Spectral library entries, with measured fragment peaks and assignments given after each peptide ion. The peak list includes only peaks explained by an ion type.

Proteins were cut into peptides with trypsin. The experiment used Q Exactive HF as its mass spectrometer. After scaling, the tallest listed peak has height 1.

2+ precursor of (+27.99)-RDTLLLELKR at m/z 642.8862
102.055,0.019 (Imm-E); 112.087,0.023 (Imm-R-NH3); 158.092,0.046 (y1-NH3); 175.119,0.354 (y1);
185.103,0.051 (b1); 286.187,0.017 (y2-NH3); 300.130,0.073 (b2); 373.183,0.018 (a3);
384.154,0.057 (b3-NH3); 399.272,0.022 (y3-NH3); 416.297,0.105 (y3); 497.232,0.025 (b4-NH3);
545.344,0.028 (y4); 627.351,0.066 (b5); 634.377,0.053 (prec-NH3(2+)); 658.424,0.110 (y5);
740.431,0.040 (b6); 771.508,0.091 (y6); 869.473,0.183 (b7); 1110.644,0.140 (b9);
1284.764,1.000 (prec)
Assignment confidence: 0.85